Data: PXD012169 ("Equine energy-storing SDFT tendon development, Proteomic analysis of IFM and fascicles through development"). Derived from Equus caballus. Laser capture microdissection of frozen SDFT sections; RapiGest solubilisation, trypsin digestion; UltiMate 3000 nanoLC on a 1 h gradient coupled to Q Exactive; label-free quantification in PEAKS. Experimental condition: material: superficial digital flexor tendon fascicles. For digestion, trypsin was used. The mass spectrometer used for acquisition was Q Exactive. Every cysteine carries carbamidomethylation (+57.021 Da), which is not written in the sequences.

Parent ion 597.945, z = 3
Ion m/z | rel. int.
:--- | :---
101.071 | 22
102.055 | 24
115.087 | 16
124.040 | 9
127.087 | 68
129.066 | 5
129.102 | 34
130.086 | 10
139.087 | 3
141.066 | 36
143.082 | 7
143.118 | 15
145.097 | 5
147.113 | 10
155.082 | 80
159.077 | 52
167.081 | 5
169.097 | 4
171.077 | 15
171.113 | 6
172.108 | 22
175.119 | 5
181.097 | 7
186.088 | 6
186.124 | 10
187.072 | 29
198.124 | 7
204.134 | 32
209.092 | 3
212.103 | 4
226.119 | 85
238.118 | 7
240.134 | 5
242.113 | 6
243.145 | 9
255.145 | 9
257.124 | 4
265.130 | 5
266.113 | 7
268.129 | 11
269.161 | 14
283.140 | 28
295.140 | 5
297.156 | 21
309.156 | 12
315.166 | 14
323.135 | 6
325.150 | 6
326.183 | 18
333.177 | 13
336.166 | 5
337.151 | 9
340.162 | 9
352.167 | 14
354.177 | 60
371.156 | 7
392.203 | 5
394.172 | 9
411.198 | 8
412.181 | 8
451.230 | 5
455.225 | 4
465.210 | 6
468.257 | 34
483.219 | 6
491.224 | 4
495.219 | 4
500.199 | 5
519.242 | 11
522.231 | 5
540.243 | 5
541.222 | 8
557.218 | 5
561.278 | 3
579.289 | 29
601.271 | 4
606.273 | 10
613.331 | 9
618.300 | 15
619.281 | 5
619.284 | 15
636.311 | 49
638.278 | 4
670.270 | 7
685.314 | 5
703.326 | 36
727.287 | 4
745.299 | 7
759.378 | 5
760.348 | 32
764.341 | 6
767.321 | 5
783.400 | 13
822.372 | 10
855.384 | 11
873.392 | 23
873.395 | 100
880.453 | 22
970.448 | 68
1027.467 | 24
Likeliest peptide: GEPGAAGPQGPP[Oxidation]GPSGEEGK [0.90]
Chemical formula: C74H114N22O30
Intensity explained: 57%
Bond coverage: 14 of 19
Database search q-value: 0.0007
Protein match: Collagen type I alpha 2 chain (COL1A2, F6RTI8)
Location: 359-378
Species: Equus caballus
Residues whose order the peaks leave open: G1-E2, P3-A5, P8-Q9, G16-E17
Fragment assignments: 101.071 Q immonium, 102.055 E immonium, 129.102 y1-18, 130.086 y1-17, 147.113 y1, 159.077 a2, 186.124 y2-18, 187.072 b2, 204.134 y2, 226.119 internal PGA, 242.113 internal GPS, 257.124 internal GAAG, 266.113 b3-18, 268.129 internal GPP[Oxidation], 283.140 internal GPQ, 297.156 internal PGAA, 315.166 y3-18, 323.135 b4-18, 325.150 internal GPP[Oxidation]G, 333.177 y3, 340.162 internal GPQG, 352.167 y7^2, 354.177 internal AGPQ, 371.156 internal PSGE, 394.172 b5-18, 412.181 b5, 451.230 internal PGAAGP, 455.225 a6, 465.210 b6-18, 483.219 b6, 500.199 internal PSGEE, 519.242 y5, 522.231 b7-18, 540.243 b7, 541.222 internal P[Oxidation]GPSGE, 557.218 internal PSGEEG, 606.273 y6, 619.284 b8-18, 685.314 y7-18, 703.326 y7, 760.348 y8, 822.372 b10, 855.384 y9-18, 873.395 y9, 970.448 y10, 1027.467 y11